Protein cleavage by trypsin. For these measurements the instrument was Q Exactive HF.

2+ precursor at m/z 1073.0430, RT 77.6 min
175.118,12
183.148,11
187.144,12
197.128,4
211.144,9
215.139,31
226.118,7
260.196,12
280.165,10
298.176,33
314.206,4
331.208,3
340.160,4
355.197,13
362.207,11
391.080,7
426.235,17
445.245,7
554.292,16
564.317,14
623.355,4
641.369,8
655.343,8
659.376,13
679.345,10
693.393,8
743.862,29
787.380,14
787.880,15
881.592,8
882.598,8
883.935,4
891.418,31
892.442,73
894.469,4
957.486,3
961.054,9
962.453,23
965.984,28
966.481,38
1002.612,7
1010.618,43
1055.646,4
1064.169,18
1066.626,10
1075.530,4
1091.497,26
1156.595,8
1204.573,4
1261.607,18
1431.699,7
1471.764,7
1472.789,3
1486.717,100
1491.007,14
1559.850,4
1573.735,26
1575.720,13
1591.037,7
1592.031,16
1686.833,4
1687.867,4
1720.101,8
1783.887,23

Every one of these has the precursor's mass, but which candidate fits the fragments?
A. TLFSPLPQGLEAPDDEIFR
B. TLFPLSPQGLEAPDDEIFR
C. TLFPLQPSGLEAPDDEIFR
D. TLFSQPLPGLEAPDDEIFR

B; TLFPLSPQGLEAPDDEIFR. Matches among the b and y ions: 16 for A, 19 for B, 16 for C and 14 for D.

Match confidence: 0.99
Fragment matches: 175.118 y1 | 183.148 internal PL-CO | 187.144 a2 | 197.128 b2-H2O | 211.144 internal PL | 215.139 b2 | 226.118 internal PQ | 280.165 internal PLS-H2O | 298.176 internal PLS | 362.207 b3 | 426.235 internal LSPQ | 445.245 internal FPLS | 564.317 y4 | 641.369 b6-H2O | 659.376 b6 | 679.345 y5 | 743.862 y13^2 | 787.380 y14^2 | 787.880 y14^2 iso1 | 883.935 y16-NH3^2 | 891.418 y7 | 892.442 y16^2 | 962.453 y8 | 965.984 y17^2 | 966.481 y17^2 iso1 | 1091.497 y9 | 1204.573 y10 | 1261.607 y11 | 1486.717 y13 | 1573.735 y14 | 1686.833 y15 | 1783.887 y16